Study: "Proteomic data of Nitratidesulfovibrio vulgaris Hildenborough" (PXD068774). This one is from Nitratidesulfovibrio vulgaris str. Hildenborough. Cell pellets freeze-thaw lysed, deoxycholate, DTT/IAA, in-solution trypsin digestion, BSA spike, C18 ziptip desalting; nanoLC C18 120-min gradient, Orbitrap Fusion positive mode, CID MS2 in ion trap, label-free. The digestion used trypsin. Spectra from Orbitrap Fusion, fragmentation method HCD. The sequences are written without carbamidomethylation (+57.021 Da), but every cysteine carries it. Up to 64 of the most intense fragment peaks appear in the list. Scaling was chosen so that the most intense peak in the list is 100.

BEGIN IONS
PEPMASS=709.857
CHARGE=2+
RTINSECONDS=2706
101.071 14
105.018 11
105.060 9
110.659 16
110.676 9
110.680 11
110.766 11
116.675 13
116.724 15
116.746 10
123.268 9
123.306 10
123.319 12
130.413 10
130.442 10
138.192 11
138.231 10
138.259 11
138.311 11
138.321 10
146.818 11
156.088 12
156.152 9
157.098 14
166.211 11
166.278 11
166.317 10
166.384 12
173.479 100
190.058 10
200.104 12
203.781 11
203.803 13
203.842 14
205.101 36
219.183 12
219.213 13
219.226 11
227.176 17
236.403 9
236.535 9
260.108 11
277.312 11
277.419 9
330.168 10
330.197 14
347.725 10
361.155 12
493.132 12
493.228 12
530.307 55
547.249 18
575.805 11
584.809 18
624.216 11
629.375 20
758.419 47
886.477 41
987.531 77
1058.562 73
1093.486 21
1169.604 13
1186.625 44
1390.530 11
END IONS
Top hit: TMQATQEVGNAIR [99%]
Mods: none; Chemical formula: C57H99N19O21S; Monoisotopic mass: 1417.6984 Da; Matched intensity: 39%; Cleavages seen: 7 of 12; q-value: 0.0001; Source protein: Methyl-accepting chemotaxis protein (DVU_0668, Q72EB0); Residues: 407-419; Observed mass: 1417.699 Da; Residues the ladder does not order: T1-M2, G9-R13
Labelled peaks:
530.307: y5
629.375: y6
758.419: y7
886.477: y8
987.531: y9
1058.562: y10
1186.625: y11
361.155: b3
1169.604: y11-NH3
584.809: y11-H2O(2+)
205.101: a2
101.071: immonium Q